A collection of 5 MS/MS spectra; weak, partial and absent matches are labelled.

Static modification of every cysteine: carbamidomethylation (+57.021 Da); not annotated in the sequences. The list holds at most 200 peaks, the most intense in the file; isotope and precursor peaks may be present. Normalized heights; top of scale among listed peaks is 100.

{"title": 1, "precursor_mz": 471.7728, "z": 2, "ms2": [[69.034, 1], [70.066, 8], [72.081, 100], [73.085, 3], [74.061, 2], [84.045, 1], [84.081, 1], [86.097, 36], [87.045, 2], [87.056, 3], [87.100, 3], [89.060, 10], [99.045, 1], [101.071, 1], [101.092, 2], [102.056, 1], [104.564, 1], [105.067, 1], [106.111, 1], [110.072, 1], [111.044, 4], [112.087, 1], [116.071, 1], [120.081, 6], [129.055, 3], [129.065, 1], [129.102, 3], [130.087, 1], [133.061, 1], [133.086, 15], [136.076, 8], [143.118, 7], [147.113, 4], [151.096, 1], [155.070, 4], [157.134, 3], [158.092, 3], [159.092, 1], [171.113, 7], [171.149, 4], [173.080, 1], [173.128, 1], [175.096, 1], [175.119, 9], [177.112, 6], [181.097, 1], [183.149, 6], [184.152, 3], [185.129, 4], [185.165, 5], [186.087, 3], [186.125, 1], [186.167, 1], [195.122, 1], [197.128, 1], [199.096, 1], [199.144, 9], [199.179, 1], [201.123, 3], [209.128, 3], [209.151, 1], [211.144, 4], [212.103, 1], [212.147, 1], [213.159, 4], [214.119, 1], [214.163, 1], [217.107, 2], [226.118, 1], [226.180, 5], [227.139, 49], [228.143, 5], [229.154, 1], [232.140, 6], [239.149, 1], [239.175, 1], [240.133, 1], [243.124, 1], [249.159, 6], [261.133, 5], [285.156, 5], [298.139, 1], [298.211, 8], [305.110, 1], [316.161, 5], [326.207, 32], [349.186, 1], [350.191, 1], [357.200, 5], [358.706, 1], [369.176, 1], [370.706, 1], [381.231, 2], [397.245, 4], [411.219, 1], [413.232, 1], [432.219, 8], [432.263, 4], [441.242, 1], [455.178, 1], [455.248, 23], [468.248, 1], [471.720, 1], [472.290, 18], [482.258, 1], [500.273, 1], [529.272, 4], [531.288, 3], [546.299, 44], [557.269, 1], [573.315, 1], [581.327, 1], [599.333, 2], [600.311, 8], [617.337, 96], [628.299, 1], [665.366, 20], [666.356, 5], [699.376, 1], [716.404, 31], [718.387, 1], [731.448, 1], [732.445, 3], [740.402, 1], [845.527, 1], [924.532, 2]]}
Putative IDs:
1. [Formyl]-VVVANVTGR [highly likely]
Peaks accounted for: {"72.081": "imm(V)", "73.085": "imm(V) isotope", "74.061": "imm(T)", "87.056": "imm(N)", "112.087": "imm(R-NH3)", "143.118": "int. VA-CO", "158.092": "y1-NH3", "171.113": "int. VA", "173.128": "int. VT-CO", "175.119": "y1", "186.087": "int. AN", "186.125": "int. NV-CO", "199.144": "a2", "201.123": "int. VT", "209.128": "b2-H2O", "214.119": "int. NV", "227.139": "b2", "228.143": "b2 isotope", "232.140": "y2", "285.156": "int. VAN", "298.211": "a3", "316.161": "y3-NH3", "326.207": "b3", "350.191": "y7-NH3²⁺", "358.706": "y7²⁺", "397.245": "b4", "529.272": "y5-NH3", "546.299": "y5", "600.311": "y6-NH3", "617.337": "y6", "699.376": "y7-NH3", "716.404": "y7"}

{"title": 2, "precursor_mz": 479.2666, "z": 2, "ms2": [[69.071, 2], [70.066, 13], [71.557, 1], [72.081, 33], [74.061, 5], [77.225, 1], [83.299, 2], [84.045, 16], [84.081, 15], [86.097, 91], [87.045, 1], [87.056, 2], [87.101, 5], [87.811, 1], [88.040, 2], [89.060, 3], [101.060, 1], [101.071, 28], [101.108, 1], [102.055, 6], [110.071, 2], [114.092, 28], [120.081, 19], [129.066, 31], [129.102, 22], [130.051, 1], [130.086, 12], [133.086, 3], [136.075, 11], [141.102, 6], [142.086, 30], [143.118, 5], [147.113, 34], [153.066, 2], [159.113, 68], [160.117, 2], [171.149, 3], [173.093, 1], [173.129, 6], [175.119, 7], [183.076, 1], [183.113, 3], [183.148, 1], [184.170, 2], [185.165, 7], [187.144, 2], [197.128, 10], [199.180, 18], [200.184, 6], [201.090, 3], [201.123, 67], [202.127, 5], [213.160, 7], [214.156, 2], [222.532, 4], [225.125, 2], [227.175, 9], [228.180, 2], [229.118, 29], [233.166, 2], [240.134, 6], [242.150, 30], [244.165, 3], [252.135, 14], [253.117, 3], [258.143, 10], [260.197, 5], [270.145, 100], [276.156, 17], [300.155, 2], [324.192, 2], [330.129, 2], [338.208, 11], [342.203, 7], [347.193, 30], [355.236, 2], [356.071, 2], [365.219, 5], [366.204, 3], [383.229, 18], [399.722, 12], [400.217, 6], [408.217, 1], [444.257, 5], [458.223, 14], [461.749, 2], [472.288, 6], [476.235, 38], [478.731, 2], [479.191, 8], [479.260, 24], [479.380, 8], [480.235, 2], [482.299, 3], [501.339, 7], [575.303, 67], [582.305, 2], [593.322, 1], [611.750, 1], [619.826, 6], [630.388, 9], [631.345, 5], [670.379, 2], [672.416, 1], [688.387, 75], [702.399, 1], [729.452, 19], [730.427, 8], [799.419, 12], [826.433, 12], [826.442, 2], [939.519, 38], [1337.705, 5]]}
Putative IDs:
1. [Formyl]-LQLVEAEK [more likely than not]
Peaks accounted for: {"72.081": "imm(V)", "84.045": "imm(E-H2O)", "84.081": "imm(K-NH3)", "86.097": "imm(L/I)", "87.101": "imm(L/I) isotope", "101.071": "imm(Q)", "101.108": "imm(K)", "102.055": "imm(E)", "114.092": "a1", "129.102": "y1-H2O", "130.086": "y1-NH3", "142.086": "b1", "147.113": "y1", "185.165": "int. LV-CO", "201.123": "int. VE-CO", "202.127": "int. VE-CO isotope", "213.160": "int. LV", "229.118": "int. VE", "242.150": "a2", "252.135": "b2-H2O", "253.117": "b2-NH3", "258.143": "y2-H2O", "270.145": "b2", "276.156": "y2", "300.155": "int. VEA", "324.192": "int. LVE-H2O", "330.129": "int. EAE", "342.203": "int. LVE", "347.193": "y3", "355.236": "a3", "365.219": "b3-H2O", "366.204": "b3-NH3", "383.229": "b3", "399.722": "y7-H2O²⁺", "400.217": "y7-NH3²⁺", "458.223": "y4-H2O", "476.235": "y4", "482.299": "b4", "575.303": "y5", "670.379": "y6-H2O", "688.387": "y6", "799.419": "y7-NH3"}

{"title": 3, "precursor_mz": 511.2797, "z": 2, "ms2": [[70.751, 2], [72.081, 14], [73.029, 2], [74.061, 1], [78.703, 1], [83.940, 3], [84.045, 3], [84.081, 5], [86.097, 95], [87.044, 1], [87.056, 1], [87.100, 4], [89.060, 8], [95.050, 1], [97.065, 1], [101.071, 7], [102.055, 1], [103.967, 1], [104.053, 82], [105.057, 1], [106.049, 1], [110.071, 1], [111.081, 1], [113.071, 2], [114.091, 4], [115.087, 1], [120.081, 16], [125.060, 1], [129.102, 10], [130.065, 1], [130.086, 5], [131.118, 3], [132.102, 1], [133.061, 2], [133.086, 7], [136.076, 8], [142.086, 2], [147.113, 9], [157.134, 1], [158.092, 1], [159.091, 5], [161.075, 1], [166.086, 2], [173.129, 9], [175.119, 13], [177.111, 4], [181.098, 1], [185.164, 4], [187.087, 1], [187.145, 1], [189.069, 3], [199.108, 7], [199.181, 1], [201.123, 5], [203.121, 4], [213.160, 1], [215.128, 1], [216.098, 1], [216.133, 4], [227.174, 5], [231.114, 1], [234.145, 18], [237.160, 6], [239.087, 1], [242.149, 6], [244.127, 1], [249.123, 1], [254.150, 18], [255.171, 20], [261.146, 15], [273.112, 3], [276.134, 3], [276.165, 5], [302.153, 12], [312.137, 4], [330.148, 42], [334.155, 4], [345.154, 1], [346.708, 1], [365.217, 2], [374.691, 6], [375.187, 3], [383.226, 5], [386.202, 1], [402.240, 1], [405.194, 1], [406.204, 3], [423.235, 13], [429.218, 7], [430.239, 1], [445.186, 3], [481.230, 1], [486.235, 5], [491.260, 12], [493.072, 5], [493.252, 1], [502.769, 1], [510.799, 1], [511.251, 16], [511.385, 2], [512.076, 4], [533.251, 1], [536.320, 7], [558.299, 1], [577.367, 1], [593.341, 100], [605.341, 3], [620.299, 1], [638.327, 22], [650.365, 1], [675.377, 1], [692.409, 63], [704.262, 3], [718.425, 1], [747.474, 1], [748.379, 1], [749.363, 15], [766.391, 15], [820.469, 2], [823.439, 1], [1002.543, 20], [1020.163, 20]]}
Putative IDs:
1. [Formyl]-IGMVGLFTR [highly likely]
Peaks accounted for: {"72.081": "imm(V)", "74.061": "imm(T)", "86.097": "imm(L/I)", "87.100": "imm(L/I) isotope", "104.053": "imm(M)", "105.057": "imm(M) isotope", "114.091": "a1", "120.081": "imm(F)", "142.086": "b1", "158.092": "y1-NH3", "161.075": "int. GM-CO", "175.119": "y1", "181.098": "b2-H2O", "189.069": "int. GM", "199.108": "b2", "203.121": "int. MV-CO", "231.114": "int. MV", "249.123": "int. FT", "276.165": "y2", "302.153": "a3", "312.137": "b3-H2O", "330.148": "b3", "346.708": "y6²⁺", "406.204": "y3-NH3", "423.235": "y3", "429.218": "b4", "486.235": "b5", "502.769": "precursor-NH3²⁺", "536.320": "y4", "593.341": "y5", "675.377": "y6-NH3", "692.409": "y6"}

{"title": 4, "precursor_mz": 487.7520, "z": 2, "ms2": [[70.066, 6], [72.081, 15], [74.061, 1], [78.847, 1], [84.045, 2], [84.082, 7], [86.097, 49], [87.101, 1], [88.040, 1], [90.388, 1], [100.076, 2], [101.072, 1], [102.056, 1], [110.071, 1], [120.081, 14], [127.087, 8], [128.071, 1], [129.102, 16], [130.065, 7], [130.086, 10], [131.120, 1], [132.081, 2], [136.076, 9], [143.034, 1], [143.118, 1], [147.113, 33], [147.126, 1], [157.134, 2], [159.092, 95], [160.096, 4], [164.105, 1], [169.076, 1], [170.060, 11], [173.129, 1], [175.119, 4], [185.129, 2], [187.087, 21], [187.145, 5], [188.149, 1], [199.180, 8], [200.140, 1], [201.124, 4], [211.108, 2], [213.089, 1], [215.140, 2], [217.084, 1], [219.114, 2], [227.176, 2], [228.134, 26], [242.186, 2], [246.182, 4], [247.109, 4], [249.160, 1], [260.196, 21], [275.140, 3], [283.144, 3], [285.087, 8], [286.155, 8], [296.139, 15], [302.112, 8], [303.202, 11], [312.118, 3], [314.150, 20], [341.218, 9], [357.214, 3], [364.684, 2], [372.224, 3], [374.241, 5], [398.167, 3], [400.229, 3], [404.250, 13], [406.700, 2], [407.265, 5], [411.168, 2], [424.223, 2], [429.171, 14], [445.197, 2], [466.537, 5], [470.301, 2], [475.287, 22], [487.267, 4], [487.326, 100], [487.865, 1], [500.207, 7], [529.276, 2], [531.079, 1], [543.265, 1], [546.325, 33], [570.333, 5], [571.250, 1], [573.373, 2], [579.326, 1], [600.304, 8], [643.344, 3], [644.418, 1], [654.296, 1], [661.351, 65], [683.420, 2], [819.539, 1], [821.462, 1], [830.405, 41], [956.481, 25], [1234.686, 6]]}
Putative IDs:
1. [Formyl]-VWDAATGVK [highly likely]
Peaks accounted for: {"72.081": "imm(V)", "74.061": "imm(T)", "84.082": "imm(K-NH3)", "88.040": "imm(D)", "100.076": "a1", "128.071": "b1", "129.102": "y1-H2O", "130.086": "y1-NH3", "147.113": "y1", "159.092": "imm(W)", "160.096": "imm(W) isotope", "246.182": "y2", "286.155": "a2", "296.139": "b2-H2O", "302.112": "int. WD", "303.202": "y3", "314.150": "b2", "404.250": "y4", "411.168": "b3-H2O", "424.223": "y8²⁺", "475.287": "y5", "546.325": "y6", "571.250": "b5", "643.344": "y7-H2O", "661.351": "y7", "830.405": "y8-NH3"}

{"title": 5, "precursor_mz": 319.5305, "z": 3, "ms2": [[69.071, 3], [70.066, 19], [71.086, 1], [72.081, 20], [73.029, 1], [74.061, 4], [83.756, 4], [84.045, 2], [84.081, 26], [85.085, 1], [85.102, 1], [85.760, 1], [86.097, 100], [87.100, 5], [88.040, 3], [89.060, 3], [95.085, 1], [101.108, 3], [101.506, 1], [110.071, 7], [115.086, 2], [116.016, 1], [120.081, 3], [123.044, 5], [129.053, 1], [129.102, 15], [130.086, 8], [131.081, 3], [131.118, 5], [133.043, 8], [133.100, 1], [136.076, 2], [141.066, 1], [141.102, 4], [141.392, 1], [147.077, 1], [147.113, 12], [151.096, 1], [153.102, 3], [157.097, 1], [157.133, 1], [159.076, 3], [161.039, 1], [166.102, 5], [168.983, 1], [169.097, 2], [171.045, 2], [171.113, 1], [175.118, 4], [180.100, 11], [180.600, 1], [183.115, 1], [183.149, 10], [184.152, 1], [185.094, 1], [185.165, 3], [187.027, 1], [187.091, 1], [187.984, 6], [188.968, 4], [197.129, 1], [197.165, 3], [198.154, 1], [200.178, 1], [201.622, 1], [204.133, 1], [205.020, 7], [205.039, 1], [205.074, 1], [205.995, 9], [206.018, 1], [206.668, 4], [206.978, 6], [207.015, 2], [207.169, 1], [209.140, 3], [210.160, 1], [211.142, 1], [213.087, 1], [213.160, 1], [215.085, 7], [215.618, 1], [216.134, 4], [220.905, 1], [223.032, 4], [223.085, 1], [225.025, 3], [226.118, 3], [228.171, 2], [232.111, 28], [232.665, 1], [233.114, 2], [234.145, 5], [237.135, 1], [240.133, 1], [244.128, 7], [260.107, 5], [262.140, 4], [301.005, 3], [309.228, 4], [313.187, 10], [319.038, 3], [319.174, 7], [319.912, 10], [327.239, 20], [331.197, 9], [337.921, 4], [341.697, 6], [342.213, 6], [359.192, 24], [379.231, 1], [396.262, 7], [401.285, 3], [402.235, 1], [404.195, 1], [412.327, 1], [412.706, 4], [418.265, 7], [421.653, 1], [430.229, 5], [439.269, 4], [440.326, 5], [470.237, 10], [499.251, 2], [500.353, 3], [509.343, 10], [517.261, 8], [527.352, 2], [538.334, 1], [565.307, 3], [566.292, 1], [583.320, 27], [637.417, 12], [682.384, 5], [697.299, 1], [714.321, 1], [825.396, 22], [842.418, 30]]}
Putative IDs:
1. KVVISAPS[Formyl]K [more likely than not]
2. KVVIS[Formyl]APSK [less likely]
Localization is not certain.
Peaks accounted for (first sequence): {"70.066": "imm(P)", "72.081": "imm(V)", "74.061": "y1²⁺", "84.081": "imm(K-NH3)", "85.085": "imm(K-NH3) isotope", "86.097": "imm(L/I)", "87.100": "imm(L/I) isotope", "101.108": "a1", "129.102": "y1-H2O", "130.086": "y1-NH3", "147.113": "y1", "180.100": "y3²⁺", "180.600": "y3²⁺ isotope", "200.178": "a2", "210.160": "b2-H2O", "211.142": "b2-NH3", "215.618": "y4²⁺", "228.171": "b2", "244.128": "y2-H2O", "262.140": "y2", "309.228": "b3-H2O", "327.239": "b3", "359.192": "y3", "412.327": "a4", "430.229": "y4", "440.326": "b4", "499.251": "y5-H2O", "509.343": "b5-H2O", "517.261": "y5", "527.352": "b5"}

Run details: organism=Arabidopsis thaliana. Digestion of the proteins employed trypsin. Acquisition instrument: Q Exactive HF. Multiply charged fragments may be listed at their singly charged m/z, since the data were charge-deconvoluted.